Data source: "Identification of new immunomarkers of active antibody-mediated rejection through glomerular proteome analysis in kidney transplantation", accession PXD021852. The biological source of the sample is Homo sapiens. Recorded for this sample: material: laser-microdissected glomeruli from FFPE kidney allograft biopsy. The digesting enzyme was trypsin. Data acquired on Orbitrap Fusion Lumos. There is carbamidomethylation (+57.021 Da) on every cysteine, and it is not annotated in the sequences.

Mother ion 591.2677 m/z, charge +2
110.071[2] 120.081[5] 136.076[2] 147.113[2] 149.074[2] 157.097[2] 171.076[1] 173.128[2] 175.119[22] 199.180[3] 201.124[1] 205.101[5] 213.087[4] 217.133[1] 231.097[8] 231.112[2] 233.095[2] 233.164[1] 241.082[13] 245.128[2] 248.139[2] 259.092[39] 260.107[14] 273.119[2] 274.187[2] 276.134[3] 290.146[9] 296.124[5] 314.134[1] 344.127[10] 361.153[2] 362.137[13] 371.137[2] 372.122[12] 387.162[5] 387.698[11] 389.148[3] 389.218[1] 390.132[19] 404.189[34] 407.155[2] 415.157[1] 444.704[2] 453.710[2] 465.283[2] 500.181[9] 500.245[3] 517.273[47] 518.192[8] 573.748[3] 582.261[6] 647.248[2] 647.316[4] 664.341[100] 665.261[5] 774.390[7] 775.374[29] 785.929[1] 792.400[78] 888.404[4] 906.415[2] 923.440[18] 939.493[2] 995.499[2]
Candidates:
#1 [+27.9949]-ETMQFLNDR (confidence 0.70)
#2 ET[+27.9949]MQFLNDR (confidence 0.15)
Measured neutral mass: 1180.521 Da
Identified fragments, taking the likeliest candidate: y1 at 175.119, y2 at 290.146, y3 at 404.189, y4 at 517.273, y5 at 664.341, y6 at 792.400, y7 at 923.440, b2 at 259.092, b3 at 390.132, b4 at 518.192, b5 at 665.261, y2-NH3 at 273.119, y3-NH3 at 387.162, y4-NH3 at 500.245, y5-NH3 at 647.316, y6-H2O at 774.390, y6-NH3 at 775.374, y6-H2O++ at 387.698, y7-NH3 at 906.415, y7-NH3++ at 453.710, b2-H2O at 241.082, b3-H2O at 372.122, b4-H2O at 500.181, b5-H2O at 647.248, a2 at 231.097, a3 at 362.137, precursor-H2O++ at 582.261, TM-CO internal at 205.101, TM internal at 233.095, QF-CO internal at 248.139, MQ internal at 260.107, QF internal at 276.134, TMQ internal at 361.153, QFL internal at 389.218, Imm-F at 120.081